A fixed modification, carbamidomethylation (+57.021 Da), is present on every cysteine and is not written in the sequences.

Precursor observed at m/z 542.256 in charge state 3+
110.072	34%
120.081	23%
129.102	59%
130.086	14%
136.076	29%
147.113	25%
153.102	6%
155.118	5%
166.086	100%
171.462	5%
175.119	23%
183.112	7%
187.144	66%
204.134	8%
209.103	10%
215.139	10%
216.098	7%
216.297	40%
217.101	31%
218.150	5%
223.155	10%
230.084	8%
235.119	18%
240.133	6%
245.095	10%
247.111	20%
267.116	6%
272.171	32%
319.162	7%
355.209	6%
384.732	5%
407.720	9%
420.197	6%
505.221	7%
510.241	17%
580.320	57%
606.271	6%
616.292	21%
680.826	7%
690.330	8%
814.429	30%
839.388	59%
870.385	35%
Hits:
1. VM(ox)FGSDSAPHPQHAK, probability 99%
Share of listed intensity explained: 35%; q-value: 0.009; Precursor neutral mass: 1623.746 Da
Fragment assignments:
110.072	34% <imm(H)>
120.081	23% <imm(F)>
129.102	59% <y1-H2O>
130.086	14% <y1-NH3>
136.076	29% <unassigned>
147.113	25% <y1>
153.102	6% <unassigned>
155.118	5% <unassigned>
166.086	100% <unassigned>
171.462	5% <unassigned>
175.119	23% <unassigned>
183.112	7% <b2-CH4SO>
187.144	66% <unassigned>
204.134	8% <unassigned>
209.103	10% <unassigned>
215.139	10% <unassigned>
216.098	7% <unassigned>
216.297	40% <unassigned>
217.101	31% <unassigned>
218.150	5% <y2>
223.155	10% <unassigned>
230.084	8% <unassigned>
235.119	18% <unassigned>
240.133	6% <unassigned>
245.095	10% <unassigned>
247.111	20% <b2>
267.116	6% <unassigned>
272.171	32% <unassigned>
319.162	7% <unassigned>
355.209	6% <y3>
384.732	5% <unassigned>
407.720	9% <y7 2+>
420.197	6% <unassigned>
505.221	7% <unassigned>
510.241	17% <unassigned>
580.320	57% <y5>
606.271	6% <unassigned>
616.292	21% <y12 2+>
680.826	7% <y13-H2O 2+>
690.330	8% <unassigned>
814.429	30% <y7>
839.388	59% <unassigned>
870.385	35% <unassigned>

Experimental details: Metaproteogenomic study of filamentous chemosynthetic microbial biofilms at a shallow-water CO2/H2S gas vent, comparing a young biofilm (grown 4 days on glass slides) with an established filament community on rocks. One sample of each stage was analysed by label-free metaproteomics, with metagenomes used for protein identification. The sample: organism: microbial mat metagenome (Epsilon- and Gammaproteobacteria); material: filamentous microbial biofilm; setting: shallow-water marine gas vent, about 3 m depth; extract: total protein, Laemmli buffer and urea, in-gel trypsin digest; method: label-free nanoLC-MS/MS, C18, Q Exactive HF, data-dependent acquisition. Digestion: trypsin.